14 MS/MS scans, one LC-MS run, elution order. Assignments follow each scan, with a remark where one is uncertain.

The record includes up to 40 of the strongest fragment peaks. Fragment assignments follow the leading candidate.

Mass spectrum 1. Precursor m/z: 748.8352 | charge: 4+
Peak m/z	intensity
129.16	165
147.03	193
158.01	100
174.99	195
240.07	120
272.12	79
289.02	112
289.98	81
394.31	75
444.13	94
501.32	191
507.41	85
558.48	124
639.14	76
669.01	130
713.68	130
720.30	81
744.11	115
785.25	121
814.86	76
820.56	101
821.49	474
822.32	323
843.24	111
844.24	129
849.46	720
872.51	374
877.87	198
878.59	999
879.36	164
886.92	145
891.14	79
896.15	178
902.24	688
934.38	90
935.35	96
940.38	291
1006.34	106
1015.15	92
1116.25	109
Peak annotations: 147.03 a2 | 158.01 y1-NH3 | 174.99 y1 or b2 | 272.12 b3-H2O | 444.13 y8 2+ | 501.32 y9 2+ | 507.41 y5 | 558.48 y10 2+ | 821.49 y15 2+ | 849.46 y23 3+ | 902.24 y25 3+ | 940.38 y26 3+ or b27 3+
ID: SSN[Deamidated]ASSSQSQEEKPTSQLNNHQDASSSR, outside chance, 25%; alternatively SSNASSSQSQEEKPTSQLN[Deamidated]NHQDASSSR, outside chance, 25%; alternatively SSNASSSQSQEEKPTSQLNN[Deamidated]HQDASSSR, outside chance, 15%; alternatively SSNASSSQSQEEKPTSQLNNHQDASSSR via the M+1 peak, outside chance, 10%; alternatively anything else, outside chance, 25%

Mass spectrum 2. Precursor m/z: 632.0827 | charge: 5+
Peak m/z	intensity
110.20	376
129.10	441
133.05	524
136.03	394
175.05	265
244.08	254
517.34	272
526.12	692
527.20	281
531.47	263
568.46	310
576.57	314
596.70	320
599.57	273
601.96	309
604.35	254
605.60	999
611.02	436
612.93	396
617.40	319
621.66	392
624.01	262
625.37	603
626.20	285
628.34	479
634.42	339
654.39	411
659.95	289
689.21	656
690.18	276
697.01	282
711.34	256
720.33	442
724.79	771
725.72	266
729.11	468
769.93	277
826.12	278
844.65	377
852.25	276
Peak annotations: 110.20 immonium H | 136.03 immonium Y | 175.05 y1 | 244.08 b2 | 526.12 y4 | 527.20 y4 isotope | 531.47 y12 3+ | 624.01 b5 | 628.34 p-H2O 5+ | 654.39 b16 3+ | 689.21 y5 | 690.18 y5 isotope | 769.93 y18 3+ | 826.12 y6
ID: DQQDHPQHQQHANHMQIQQHYGYMR via the M+1 peak, secure, 98%
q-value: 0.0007
Residues the ladder does not order: D1-Q2, Q3-H5, P6-Q7, H8-N13, H14-Q16, I17-Q19, G22-M24

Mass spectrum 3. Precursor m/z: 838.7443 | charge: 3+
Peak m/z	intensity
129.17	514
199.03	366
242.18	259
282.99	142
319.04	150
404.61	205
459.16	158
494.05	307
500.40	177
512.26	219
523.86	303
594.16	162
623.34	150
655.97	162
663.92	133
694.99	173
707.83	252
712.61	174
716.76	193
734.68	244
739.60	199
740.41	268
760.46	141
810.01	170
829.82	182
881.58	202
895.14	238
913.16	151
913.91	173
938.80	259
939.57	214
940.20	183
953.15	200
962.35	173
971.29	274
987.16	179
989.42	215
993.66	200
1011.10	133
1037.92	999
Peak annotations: 199.03 b2 | 319.04 y3 | 623.34 b13 2+ | 938.80 y19 2+ | 989.42 y20 2+ | 1037.92 y21 2+
ID: VVLKPTSN[Deamidated]GSSSSGGDQQQLSHSGR, favoured, 65%; alternatively VVLKPTSNGSSSSGGDQQQ[Deamidated]LSHSGR, outside chance, 10%; alternatively VVLKPTSNGSSSSGGDQQ[Deamidated]QLSHSGR, outside chance, 5%; alternatively anything else, outside chance, 20%
The doubt is over which residue is modified.

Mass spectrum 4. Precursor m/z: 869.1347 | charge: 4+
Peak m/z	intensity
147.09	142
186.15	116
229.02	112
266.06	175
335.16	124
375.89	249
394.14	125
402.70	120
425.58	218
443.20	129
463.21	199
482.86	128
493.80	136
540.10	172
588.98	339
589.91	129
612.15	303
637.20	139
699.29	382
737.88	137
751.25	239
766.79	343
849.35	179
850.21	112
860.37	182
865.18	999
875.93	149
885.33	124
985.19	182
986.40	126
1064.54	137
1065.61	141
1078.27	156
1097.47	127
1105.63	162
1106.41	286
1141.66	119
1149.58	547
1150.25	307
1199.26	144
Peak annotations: 147.09 y1 | 266.06 b2 | 335.16 y3 | 394.14 b3 | 425.58 b7 2+ | 443.20 y7 2+ | 463.21 y4 | 482.86 b9 2+ | 493.80 y8 2+ | 588.98 b11 2+ | 637.20 b5 | 699.29 y6 | 751.25 b6 | 766.79 y22 3+ | 885.33 y7 | 986.40 y8 | 1065.61 b22 2+ | 1078.27 b10 | 1105.63 y21 2+
ID: HQQQN[Deamidated]NVGGNVSGGAGHSNGNNDENTWHVQTSK, uncertain, 55%; alternatively HQQQNN[Deamidated]VGGNVSGGAGHSNGNNDENTWHVQTSK, outside chance, 15%; alternatively HQQQNNVGGNVSGGAGHSN[Deamidated]GNNDENTWHVQTSK, outside chance, 5%; alternatively HQQQ[Deamidated]NNVGGNVSGGAGHSNGNNDENTWHVQTSK, outside chance, 5%; alternatively anything else, outside chance, 20%
The doubt is over which residue is modified.

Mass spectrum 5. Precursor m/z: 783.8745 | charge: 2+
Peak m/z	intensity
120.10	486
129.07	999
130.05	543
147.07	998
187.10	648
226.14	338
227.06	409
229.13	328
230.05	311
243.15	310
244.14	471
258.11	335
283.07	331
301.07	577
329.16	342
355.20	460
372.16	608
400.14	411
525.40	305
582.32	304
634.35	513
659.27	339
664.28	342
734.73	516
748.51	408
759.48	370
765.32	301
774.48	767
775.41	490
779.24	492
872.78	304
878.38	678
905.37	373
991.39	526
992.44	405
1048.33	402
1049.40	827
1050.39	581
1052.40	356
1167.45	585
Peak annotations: 120.10 immonium F | 129.07 y1-H2O | 147.07 y1 | 187.10 b2 | 283.07 b3-H2O | 301.07 b3 | 400.14 b4 | 659.27 y6 | 748.51 y13 2+ | 774.48 y7 | 775.41 y7 isotope | 905.37 y8 | 1052.40 y9 | 1167.45 y10
ID: AN[Deamidated]NVDFMDAEALKK, probable, 95%
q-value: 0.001
Residues the ladder does not order: A9-K13

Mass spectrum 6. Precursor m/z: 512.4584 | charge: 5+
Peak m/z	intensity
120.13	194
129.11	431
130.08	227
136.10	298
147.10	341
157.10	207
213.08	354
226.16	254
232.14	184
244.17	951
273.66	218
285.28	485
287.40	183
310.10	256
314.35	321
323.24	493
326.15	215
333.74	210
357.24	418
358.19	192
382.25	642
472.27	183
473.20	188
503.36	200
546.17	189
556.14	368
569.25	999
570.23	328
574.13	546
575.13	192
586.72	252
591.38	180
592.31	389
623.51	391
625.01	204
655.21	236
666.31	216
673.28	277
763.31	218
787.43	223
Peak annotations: 129.11 y1-H2O | 136.10 immonium Y | 147.10 y1 | 226.16 y2-H2O | 244.17 y2 | 285.28 y5 2+ | 310.10 b3 | 357.24 y3 | 472.27 y4 | 473.20 b4 | 546.17 a5 | 569.25 y5 | 570.23 y5 isotope | 574.13 b5 | 575.13 b5 isotope | 586.72 y16 3+ | 655.21 b6-H2O | 673.28 b6 | 787.43 y14 2+
ID: N[Deamidated]GHYTVQALDLHSHSQTVPDLPK, secure, 98%
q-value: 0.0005
Residues the ladder does not order: N1-H3, A8-L9, D10-V18

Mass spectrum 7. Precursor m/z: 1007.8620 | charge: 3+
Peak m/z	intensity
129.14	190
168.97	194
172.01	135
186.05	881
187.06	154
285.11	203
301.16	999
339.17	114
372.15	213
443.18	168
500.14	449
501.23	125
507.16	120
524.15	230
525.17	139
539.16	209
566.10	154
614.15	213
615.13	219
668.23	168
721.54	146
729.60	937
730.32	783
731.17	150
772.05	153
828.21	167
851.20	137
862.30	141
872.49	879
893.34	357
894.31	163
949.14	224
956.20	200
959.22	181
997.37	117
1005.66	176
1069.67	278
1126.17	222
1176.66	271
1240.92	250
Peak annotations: 129.14 y1-H2O | 168.97 b2-NH3 | 186.05 b2 | 285.11 b3 | 301.16 y3 | 372.15 y4 | 443.18 y5 or b5 | 500.14 y6 | 501.23 y6 isotope | 524.15 b6-H2O | 615.13 y7 or y14 2+ | 949.14 y21 2+ | 1005.66 y22 2+ | 1069.67 y23 2+ | 1126.17 y24 2+ | 1176.66 y25 2+ | 1240.92 y26 2+
ID: GQVGTVQTIQLRPSLSAGSGQGAVNN[Deamidated]GAAPGK, favoured, 80%; alternatively GQVGTVQTIQLRPSLSAGSGQGAVN[Deamidated]NGAAPGK, outside chance, 5%; alternatively anything else, outside chance, 15%
The doubt is over which residue is modified.

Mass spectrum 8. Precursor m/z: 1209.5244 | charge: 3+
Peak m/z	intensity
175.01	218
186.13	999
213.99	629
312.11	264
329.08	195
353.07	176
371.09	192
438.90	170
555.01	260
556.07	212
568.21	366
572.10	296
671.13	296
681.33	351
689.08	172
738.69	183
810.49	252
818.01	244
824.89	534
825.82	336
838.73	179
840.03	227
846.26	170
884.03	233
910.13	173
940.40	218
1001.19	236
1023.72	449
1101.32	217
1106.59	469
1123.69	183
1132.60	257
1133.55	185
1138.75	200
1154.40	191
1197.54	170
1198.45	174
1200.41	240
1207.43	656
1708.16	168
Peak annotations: 175.01 y1 | 186.13 a2 | 213.99 b2 | 312.11 y2 | 329.08 b3 | 568.21 y4 | 572.10 b5 | 671.13 b6 | 681.33 y5 | 738.69 y11 2+ | 824.89 y13 2+ | 940.40 y7 | 1023.72 y17 2+ | 1138.75 y30 3+ | 1198.45 y9 | 1207.43 y21 2+
ID: NVDQDVLEEGN[Deamidated]GHGDAVIDGDDYEEQMLQQHR, probable, 85%; alternatively anything else, outside chance, 15%
Residues the ladder does not order: N1-V2, Q4-D5, L7-N11, G12-D15, A16-D19, G20-D21, D22-Y23, Q26-M27

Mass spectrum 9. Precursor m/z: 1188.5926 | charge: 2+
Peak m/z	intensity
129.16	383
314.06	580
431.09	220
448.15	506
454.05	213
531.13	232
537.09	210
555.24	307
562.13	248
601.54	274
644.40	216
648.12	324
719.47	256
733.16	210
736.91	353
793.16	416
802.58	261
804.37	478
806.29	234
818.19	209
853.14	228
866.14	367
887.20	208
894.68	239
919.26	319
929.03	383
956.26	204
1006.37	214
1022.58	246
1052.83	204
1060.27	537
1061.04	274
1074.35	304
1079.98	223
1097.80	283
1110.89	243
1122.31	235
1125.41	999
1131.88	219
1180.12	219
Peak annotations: 314.06 b3 | 431.09 y3-NH3 | 448.15 y3 | 537.09 b5-H2O | 555.24 b5 | 648.12 y5 | 719.47 y6 | 804.37 y14 2+ | 806.29 y7 | 919.26 y8 | 1006.37 y9 | 1131.88 y20 2+
ID: LAELQVDKN[Deamidated]DNESLSATVSWR, outside chance, 35%; alternatively LAELQVDKNDNESLSATVSWR via the M+1 peak, outside chance, 30%; alternatively LAELQVDKNDN[Deamidated]ESLSATVSWR, outside chance, 30%

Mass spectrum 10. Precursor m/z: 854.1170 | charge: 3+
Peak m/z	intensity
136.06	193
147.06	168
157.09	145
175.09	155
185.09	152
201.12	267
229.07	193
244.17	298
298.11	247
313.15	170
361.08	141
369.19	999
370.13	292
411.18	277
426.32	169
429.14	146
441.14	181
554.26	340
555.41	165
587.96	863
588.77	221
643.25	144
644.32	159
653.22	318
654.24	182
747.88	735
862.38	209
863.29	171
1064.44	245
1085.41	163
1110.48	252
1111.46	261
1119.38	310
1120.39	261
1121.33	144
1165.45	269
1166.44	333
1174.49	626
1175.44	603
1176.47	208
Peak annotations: 147.06 y1 | 157.09 a2 | 185.09 b2 | 229.07 y2-NH3 | 244.17 y4 2+ | 313.15 b3 | 441.14 b4 | 554.26 b5 | 555.41 b5 isotope | 587.96 y10 2+ | 644.32 y11 2+ | 653.22 b6 | 862.38 y7 | 1174.49 y10
ID: ALQQLVSSGESTALPSQDLM[Oxidation]QIVK via the M+1 peak, probable, 90%
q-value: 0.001
Residues the ladder does not order: A1-L2, S7-A13, P15-Q17, D18-M20, Q21-V23

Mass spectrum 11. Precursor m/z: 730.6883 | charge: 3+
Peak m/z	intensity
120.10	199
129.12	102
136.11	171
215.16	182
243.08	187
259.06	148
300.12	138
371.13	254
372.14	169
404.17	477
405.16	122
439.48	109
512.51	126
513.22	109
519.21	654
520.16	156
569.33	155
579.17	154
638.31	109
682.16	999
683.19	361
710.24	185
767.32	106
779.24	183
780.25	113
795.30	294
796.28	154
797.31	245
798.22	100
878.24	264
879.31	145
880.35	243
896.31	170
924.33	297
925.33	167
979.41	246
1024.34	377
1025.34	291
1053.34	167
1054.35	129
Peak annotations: 136.11 immonium Y | 215.16 b2 | 259.06 y2-NH3 | 404.17 y4 | 405.16 y4 isotope | 512.51 b9 2+ | 519.21 y5 | 520.16 y5 isotope | 569.33 b10 2+ | 579.17 b5 | 682.16 y6 | 683.19 y6 isotope | 710.24 b6 | 779.24 b7-H2O | 795.30 y7 | 796.28 y7 isotope | 797.31 b7 | 798.22 b7 isotope | 878.24 b8-H2O | 896.31 b8 | 924.33 y8 | 925.33 y8 isotope | 979.41 y17-H2O 2+ | 1024.34 b9 | 1025.34 b9 isotope | 1053.34 y9 | 1054.35 y9 isotope
ID: DVVHQMSVQLEELYN[Deamidated]GATR, probable, 90%
Residues the ladder does not order: D1-V2, V3-Q5, G16-R19

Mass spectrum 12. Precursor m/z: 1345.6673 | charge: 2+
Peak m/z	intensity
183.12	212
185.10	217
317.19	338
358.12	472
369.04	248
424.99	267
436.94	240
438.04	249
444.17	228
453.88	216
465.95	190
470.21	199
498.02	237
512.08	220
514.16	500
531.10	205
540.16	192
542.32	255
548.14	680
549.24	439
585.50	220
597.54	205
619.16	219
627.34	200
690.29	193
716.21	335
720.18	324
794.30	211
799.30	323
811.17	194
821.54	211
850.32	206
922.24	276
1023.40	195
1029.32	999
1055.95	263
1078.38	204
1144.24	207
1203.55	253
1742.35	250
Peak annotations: 185.10 b2 | 514.16 a5 | 531.10 y4-NH3 | 542.32 b5 | 548.14 y4 | 619.16 y5 | 720.18 y6 | 811.17 b8-H2O | 821.54 y7 | 922.24 y8 | 1029.32 b10 | 1203.55 y11-H2O
ID: ALEDLESAEAINPDEAVTTTAPLYR via the M+1 peak, probable, 90%
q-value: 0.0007
Residues the ladder does not order: A1-L2, E3-L5, E6-A10, I11-V17, P22-R25

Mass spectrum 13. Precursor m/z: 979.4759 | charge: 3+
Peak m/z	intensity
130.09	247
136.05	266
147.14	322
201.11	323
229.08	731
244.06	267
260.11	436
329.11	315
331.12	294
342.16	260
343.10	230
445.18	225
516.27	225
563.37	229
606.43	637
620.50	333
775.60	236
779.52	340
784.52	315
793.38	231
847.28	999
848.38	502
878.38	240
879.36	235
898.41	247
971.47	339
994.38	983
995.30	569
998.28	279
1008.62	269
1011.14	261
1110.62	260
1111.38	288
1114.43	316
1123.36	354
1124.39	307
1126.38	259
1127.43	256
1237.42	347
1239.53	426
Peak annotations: 136.05 immonium Y | 147.14 y1 | 201.11 a2 | 229.08 b2 | 260.11 y2 | 331.12 y3 | 342.16 b3 | 445.18 y4 | 516.27 y5 | 620.50 b10 2+ | 784.52 b13-H2O 2+ | 793.38 b13 2+ | 847.28 y8 | 848.38 y8 isotope | 898.41 b15-NH3 2+ or b15-H2O 2+ | 971.47 b16 2+ | 994.38 y9 | 995.30 y9 isotope | 998.28 b8 | 1123.36 y10 | 1124.39 y10 isotope | 1126.38 b9 | 1237.42 y11 | 1239.53 b10
ID: VELYEVQHQIMQSLNEFGNC[Carbamidomethyl]ANALK via the M+1 peak, secure, 99%
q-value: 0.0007
Residues the ladder does not order: V1-E2, Y4-H8, M11-S13, G18-C20

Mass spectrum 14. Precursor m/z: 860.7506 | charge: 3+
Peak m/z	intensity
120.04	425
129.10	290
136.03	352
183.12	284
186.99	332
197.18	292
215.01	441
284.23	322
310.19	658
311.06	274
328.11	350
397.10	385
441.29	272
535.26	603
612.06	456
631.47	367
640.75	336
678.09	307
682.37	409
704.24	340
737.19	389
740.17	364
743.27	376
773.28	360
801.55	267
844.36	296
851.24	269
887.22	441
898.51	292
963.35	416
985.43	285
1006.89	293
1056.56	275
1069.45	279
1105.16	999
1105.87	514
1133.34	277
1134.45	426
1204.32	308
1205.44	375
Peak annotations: 120.04 immonium F | 129.10 y1-H2O | 136.03 immonium Y | 186.99 a2 | 197.18 b2-H2O | 215.01 b2 | 310.19 y2 | 328.11 b3 | 397.10 y3 | 441.29 b4 | 612.06 y5 | 631.47 b11 2+ | 740.17 y6 | 887.22 y7 | 1133.34 y9 | 1204.32 y10
ID: LTLLGEQYEQSIADMFQSQSYK via the M+1 peak, probable, 90%
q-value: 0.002
Residues the ladder does not order: L1-T2, G5-S11, D14-M15, S18-Q19, Y21-K22

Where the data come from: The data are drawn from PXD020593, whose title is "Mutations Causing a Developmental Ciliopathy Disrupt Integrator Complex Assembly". Species in the dataset: Drosophila melanogaster and Homo sapiens. The study identifies INTS13 germline variants in families with an oral-facial-digital ciliopathy and tests how they affect Integrator complex assembly. These runs are affinity pull-downs from nuclear extracts of S2 cells expressing tagged wild-type INTS13, the two patient-derived INTS13 variants, or INTS15, compared with control pull-downs, to identify co-purifying Integrator subunits. Recorded for this sample: strain: S2. The peptides come from proteins digested with trypsin. Note that the instrument was Orbitrap Fusion. Fragment m/z values are accurate only to about 0.5.